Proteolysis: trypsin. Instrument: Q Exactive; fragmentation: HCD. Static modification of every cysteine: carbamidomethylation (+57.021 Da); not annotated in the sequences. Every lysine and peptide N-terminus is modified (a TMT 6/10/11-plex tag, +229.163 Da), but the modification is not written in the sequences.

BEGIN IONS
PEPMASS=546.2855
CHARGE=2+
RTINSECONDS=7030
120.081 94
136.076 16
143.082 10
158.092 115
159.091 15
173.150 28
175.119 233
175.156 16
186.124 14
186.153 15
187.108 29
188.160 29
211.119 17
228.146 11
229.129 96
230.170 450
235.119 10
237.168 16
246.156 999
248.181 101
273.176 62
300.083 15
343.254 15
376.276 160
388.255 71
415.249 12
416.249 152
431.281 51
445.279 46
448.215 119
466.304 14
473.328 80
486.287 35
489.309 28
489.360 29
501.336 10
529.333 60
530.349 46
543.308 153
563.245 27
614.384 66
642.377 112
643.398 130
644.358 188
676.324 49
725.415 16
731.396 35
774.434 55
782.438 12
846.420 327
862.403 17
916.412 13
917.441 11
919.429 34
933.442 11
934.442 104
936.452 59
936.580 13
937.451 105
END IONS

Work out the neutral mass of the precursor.
Computed: 1090.556 Da. Method: (m/z − 1.00728) × 2.

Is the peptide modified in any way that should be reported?
No, none to report.

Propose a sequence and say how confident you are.
  WLDSDAR | 0.99

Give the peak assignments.
158.092 y1-17
159.091 immonium W
175.119 y1
228.146 y2-18
229.129 y2-17
230.170 intact tag
246.156 y2
388.255 a1
416.249 b1
448.215 y4
501.336 a2
529.333 b2
563.245 y5
644.358 b3
676.324 y6
731.396 b4
846.420 b5

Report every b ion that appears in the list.
b1, b2, b3, b4 and b5.

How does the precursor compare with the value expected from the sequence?
By calculation the m/z is 546.2878, which means an error of -4.2 ppm.

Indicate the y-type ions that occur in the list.
y1, y2, y4, y5 and y6.